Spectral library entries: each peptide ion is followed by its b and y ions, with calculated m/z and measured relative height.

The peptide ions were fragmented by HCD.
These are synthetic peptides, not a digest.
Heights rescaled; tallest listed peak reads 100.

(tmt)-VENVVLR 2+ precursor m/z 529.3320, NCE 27
- 175.1190 (100) [y1]
- 288.2030 (4) [y2]
- 329.2386 (19) [b1]
- 387.2714 (3) [y3]
- 458.2812 (21) [b2]
- 572.3242 (10) [b3]
- 600.3828 (17) [y5]
- 671.3926 (30) [b4]
- 729.4254 (11) [y6]
- 770.4610 (40) [b5]
- 883.5450 (36) [b6]

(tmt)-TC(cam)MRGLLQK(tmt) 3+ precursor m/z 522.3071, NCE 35
- 252.6708 (4) [y2++]
- 309.2128 (8) [y3++]
- 331.2179 (12) [b1]
- 376.2757 (100) [y1]
- 389.6987 (47) [b4++]
- 418.2094 (13) [b5++]
- 472.3161 (6) [y6++]
- 474.7515 (5) [b6++]
- 491.2485 (25) [b2]
- 504.3343 (94) [y2]
- 531.2935 (14) [b7++]
- 537.8364 (9) [y7++]
- 595.3228 (22) [b8++]
- 617.4184 (46) [y3]
- 617.8517 (18) [y8++]
- 622.2890 (14) [b3]
- 730.5024 (9) [y4]
- 787.5239 (31) [y5]

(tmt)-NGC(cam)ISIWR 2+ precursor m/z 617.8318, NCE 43
- 175.1190 (100) [y1]
- 344.2131 (21) [b1]
- 361.1983 (20) [y2]
- 401.2346 (12) [b2]
- 474.2823 (5) [y3]
- 561.2653 (63) [b3]
- 674.3493 (33) [b4]
- 761.3813 (69) [b5]
- 834.4291 (5) [y6]
- 874.4654 (17) [b6]
- 891.4506 (14) [y7]
- 1060.5447 (8) [b7]

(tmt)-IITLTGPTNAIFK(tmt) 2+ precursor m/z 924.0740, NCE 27
- 343.2543 (80) [b1]
- 376.2757 (47) [y1]
- 456.3383 (69) [b2]
- 523.3442 (53) [y2]
- 557.3860 (49) [b3]
- 589.3425 (3) [y9++]
- 636.4282 (19) [y3]
- 670.4701 (79) [b4]
- 696.4084 (3) [y11++]
- 707.4653 (12) [y4]
- 752.9504 (5) [y12++]
- 771.5178 (97) [b5]
- 821.5082 (8) [y5]
- 828.5392 (49) [b6]
- 1019.6087 (58) [y7]
- 1026.6396 (5) [b8]
- 1076.6301 (100) [y8]
- 1140.6826 (8) [b9]
- 1177.6779 (87) [y9]
- 1211.7197 (17) [b10]
- 1290.7620 (27) [y10]
- 1324.8037 (23) [b11]
- 1391.8096 (56) [y11]
- 1471.8722 (18) [b12]
- 1504.8937 (46) [y12]

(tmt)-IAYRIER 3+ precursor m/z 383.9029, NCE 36
- 175.1190 (100) [y1]
- 209.1264 (2) [y3++]
- 287.1770 (2) [y4++]
- 304.1616 (29) [y2]
- 343.2543 (59) [b1]
- 367.2315 (37) [b4++]
- 368.7086 (3) [y5++]
- 404.2272 (30) [y6++]
- 414.2914 (85) [b2]
- 417.2456 (49) [y3]
- 423.7736 (4) [b5++]
- 488.2949 (16) [b6++]
- 577.3547 (19) [b3]
- 807.4471 (6) [y6]

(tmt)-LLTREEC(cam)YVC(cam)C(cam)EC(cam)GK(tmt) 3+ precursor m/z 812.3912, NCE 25
- 297.1676 (6) [y3++]
- 343.2543 (26) [b1]
- 357.2472 (6) [b4++]
- 376.2757 (13) [y1]
- 421.7685 (10) [b5++]
- 433.2972 (37) [y2]
- 441.7042 (12) [y5++]
- 456.3383 (7) [b2]
- 486.2898 (35) [b6++]
- 521.7195 (44) [y6++]
- 566.3051 (12) [b7++]
- 571.2537 (7) [y7++]
- 593.3278 (66) [y3]
- 647.8368 (32) [b8++]
- 697.3710 (78) [b9++]
- 722.3704 (27) [y4]
- 777.3863 (100) [b10++]
- 857.4016 (23) [b11++]
- 882.4011 (40) [y5]
- 921.9229 (62) [b12++]
- 971.5723 (6) [b6]
- 990.4177 (17) [y13++]
- 1001.9382 (26) [b13++]
- 1030.4490 (9) [b14++]
- 1042.4318 (66) [y6]
- 1046.9597 (35) [y14++]
- 1141.5001 (54) [y7]
- 1294.6663 (7) [b8]
- 1304.5635 (7) [y8]
- 1393.7347 (17) [b9]
- 1464.5941 (10) [y9]

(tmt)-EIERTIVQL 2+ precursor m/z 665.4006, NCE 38
- 132.1019 (10) [y1]
- 260.1605 (19) [y2]
- 359.2128 (53) [b1]
- 379.2239 (17) [b4++]
- 429.7558 (13) [y7++]
- 472.2969 (52) [b2]
- 486.2898 (33) [b6++]
- 535.8240 (44) [b7++]
- 599.8533 (100) [b8++]
- 601.3395 (19) [b3]
- 729.4617 (13) [y6]
- 858.4882 (24) [b5]
- 971.5723 (43) [b6]
- 1070.6407 (11) [b7]

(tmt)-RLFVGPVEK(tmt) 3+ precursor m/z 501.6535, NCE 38
- 193.6393 (11) [b1++]
- 250.1813 (5) [b2++]
- 302.6970 (1) [y3++]
- 323.7155 (18) [b3++]
- 351.2234 (19) [y4++]
- 373.2498 (8) [b4++]
- 376.2757 (46) [y1]
- 379.7341 (4) [y5++]
- 386.2713 (7) [b1]
- 401.7605 (29) [b5++]
- 450.2869 (34) [b6++]
- 499.3554 (3) [b2]
- 499.8211 (14) [b7++]
- 505.3183 (100) [y2]
- 564.3423 (16) [b8++]
- 604.3867 (49) [y3]
- 646.4238 (13) [b3]
- 701.4395 (24) [y4]
- 745.4922 (8) [b4]
- 758.4610 (29) [y5]
- 802.5137 (19) [b5]
- 857.5294 (4) [y6]
- 899.5665 (1) [b6]
- 998.6348 (3) [b7]
- 1004.5978 (2) [y7]
- 1127.6775 (4) [b8]

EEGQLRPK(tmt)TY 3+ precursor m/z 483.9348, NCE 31
- 182.0812 (8) [y1]
- 259.0925 (2) [b2]
- 283.1288 (5) [y2]
- 369.2234 (3) [y4++]
- 447.2740 (31) [y5++]
- 503.8160 (62) [y6++]
- 567.8453 (10) [y7++]
- 596.3560 (100) [y8++]
- 640.3867 (2) [y3]
- 660.8773 (14) [y9++]
- 737.4395 (25) [y4]

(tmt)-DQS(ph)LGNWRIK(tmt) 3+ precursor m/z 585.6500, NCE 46
- 323.2341 (2) [y3++]
- 345.1971 (76) [b1]
- 376.2757 (100) [y1]
- 416.2737 (5) [y4++]
- 473.2557 (24) [b2]
- 489.3598 (65) [y2]
- 501.8059 (6) [y6++]
- 558.3480 (3) [y7++]
- 1002.6046 (3) [y6]